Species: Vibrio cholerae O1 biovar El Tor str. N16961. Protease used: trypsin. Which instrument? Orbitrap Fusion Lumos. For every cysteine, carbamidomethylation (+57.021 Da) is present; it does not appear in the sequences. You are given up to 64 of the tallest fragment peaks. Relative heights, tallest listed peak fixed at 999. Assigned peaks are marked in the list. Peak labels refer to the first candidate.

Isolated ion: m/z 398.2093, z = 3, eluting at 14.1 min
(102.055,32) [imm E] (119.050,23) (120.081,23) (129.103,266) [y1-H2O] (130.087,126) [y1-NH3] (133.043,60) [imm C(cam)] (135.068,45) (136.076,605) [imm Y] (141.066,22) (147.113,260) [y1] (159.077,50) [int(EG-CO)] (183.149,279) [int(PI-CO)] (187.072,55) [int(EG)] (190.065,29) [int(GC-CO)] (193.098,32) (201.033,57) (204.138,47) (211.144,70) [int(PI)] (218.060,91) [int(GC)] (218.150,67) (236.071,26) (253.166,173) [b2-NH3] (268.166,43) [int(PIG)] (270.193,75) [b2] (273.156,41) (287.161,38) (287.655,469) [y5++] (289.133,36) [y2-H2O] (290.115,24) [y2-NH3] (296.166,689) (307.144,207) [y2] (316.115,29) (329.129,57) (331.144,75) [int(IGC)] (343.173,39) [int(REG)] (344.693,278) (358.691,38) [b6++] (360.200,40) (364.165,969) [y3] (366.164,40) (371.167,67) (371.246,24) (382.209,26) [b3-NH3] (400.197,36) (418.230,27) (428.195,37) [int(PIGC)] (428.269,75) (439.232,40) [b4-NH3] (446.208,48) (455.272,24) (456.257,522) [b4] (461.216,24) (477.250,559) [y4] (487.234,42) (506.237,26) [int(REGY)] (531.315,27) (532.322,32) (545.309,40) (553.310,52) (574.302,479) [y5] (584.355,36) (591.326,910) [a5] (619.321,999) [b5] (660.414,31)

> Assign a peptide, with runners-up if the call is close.
IREGYPIGCK
ID confidence: confident, 99%

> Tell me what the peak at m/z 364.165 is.
The peak at m/z 364.165 is the ion y3, which here means the last 3 residues (GCK), charge 1+.

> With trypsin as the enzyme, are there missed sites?
The number of missed sites is 1: after R2.

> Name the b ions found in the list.
b2, b4, b5 and b6.